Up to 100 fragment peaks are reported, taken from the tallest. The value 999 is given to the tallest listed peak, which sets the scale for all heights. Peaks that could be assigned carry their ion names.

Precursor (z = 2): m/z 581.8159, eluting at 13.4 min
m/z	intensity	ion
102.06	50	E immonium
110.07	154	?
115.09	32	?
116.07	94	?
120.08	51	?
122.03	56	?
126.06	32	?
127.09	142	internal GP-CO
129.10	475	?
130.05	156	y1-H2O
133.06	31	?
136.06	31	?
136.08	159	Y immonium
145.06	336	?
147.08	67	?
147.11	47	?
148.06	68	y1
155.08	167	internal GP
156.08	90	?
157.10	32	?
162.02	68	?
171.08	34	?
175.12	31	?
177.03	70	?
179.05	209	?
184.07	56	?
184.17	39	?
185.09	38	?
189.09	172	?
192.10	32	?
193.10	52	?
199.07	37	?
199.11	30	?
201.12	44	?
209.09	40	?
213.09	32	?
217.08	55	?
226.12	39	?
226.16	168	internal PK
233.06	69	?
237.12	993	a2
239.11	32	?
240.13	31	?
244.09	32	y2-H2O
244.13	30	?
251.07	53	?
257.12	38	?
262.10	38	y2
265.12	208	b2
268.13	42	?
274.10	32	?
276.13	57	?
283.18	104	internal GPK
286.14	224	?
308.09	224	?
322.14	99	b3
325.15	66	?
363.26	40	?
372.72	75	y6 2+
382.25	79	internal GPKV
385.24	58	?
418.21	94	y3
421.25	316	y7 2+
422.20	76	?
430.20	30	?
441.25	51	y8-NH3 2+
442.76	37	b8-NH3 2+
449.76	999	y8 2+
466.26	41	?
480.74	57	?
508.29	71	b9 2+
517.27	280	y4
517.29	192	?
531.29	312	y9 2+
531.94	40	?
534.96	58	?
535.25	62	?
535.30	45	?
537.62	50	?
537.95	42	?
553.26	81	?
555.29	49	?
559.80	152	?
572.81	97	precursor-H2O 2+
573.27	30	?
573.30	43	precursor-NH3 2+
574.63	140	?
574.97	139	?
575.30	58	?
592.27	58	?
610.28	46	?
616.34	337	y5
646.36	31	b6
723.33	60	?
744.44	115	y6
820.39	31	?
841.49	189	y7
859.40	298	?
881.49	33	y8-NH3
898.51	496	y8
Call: TYGPKVVRNE (confident)
Modified residues: none | Chemical formula: C51H83N15O16 | Explained intensity: 53% | Source protein: Fatty acid-binding protein, liver (Fabp1, P12710) | Neutral mass: 1161.617 Da | Order taken from the database: none

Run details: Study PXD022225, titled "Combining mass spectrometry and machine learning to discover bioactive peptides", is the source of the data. The biological material was derived from Mus musculus. The sample: material: liver; strain: C57BL/KS; genotype: Lepr db/+; health: lean control; time: age 15 weeks. Measurement was carried out with no protease digestion. The spectra were recorded with HCD fragmentation.